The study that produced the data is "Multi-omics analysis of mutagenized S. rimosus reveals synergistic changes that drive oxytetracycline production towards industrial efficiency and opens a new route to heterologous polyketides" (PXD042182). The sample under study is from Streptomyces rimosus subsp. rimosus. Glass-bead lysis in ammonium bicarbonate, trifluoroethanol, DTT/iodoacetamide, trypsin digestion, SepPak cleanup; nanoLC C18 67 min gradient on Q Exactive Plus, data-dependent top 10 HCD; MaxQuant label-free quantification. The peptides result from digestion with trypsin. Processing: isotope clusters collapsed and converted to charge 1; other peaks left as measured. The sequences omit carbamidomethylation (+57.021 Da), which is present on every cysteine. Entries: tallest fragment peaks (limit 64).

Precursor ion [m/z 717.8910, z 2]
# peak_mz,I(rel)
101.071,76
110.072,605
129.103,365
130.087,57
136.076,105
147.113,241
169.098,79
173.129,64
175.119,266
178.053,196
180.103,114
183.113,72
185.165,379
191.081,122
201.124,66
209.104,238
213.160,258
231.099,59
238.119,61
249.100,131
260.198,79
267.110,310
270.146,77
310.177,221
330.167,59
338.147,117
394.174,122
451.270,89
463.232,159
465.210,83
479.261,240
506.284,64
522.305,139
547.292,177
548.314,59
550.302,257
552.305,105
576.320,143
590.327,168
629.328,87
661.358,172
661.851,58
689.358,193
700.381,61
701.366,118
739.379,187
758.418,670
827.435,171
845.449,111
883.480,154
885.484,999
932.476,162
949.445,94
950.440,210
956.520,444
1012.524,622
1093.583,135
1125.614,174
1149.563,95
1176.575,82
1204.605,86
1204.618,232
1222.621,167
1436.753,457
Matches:
1. IVEHAPVHELYK, probability 99%
Mods: none; Chemical formula: C67H103N17O18; Precursor error: +0.5 ppm; Share of listed intensity explained: 63%; Backbone bonds with an ion: 10 of 11; Species: Streptomyces rimosus; Neutral mass: 1433.767 Da; Order taken from the database: P6-V7
Annotated peaks:
147.11  y1
310.18  y2
552.31  y4
689.36  y5
885.48  y7
956.52  y8
1093.58  y9
547.29  y9²⁺
1222.62  y10
661.36  y11²⁺
213.16  b2
479.26  b4
550.30  b5
883.48  b8
1012.52  b9
1125.61  b10
129.10  y1-H2O
130.09  y1-NH3
1204.61  y10-H2O
185.17  a2
451.27  a4
522.31  a5
169.10  int(AP)
209.10  int(HA)
249.10  int(EH-H2O)
267.11  int(EH)
338.15  int(EHA)
463.23  int(PVHE)
739.38  int(PVHELY)
110.07  imm. H
136.08  imm. Y